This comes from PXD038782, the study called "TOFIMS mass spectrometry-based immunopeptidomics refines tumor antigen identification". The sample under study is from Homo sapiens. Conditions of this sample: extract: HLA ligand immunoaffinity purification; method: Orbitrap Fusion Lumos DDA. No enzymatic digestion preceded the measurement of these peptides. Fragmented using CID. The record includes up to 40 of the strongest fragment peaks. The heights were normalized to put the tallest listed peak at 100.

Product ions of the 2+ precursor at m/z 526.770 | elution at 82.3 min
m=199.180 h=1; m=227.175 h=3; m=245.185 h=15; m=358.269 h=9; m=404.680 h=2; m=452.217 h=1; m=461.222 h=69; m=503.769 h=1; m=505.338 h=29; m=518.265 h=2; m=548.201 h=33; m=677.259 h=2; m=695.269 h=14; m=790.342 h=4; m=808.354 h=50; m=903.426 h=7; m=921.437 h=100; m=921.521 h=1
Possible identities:
- SPM(ox)DTFLLI (0.99)
Chemical formula: C48H77N9O15S; Theoretical neutral mass: 1051.5260 Da; Matched intensity: 77%; Backbone bonds with an ion: 4 of 8; Residues the ladder does not order: S1-T5
Fragment matches: 921.437 = b(8), 808.354 = b(7), 548.201 = b(5), 505.338 = y(4), 245.185 = y(2), 695.269 = b(6), 358.269 = y(3), 903.426 = b(8)-H2O, 790.342 = b(7)-H2O, 227.175 = y(2)-H2O, 677.259 = b(6)-H2O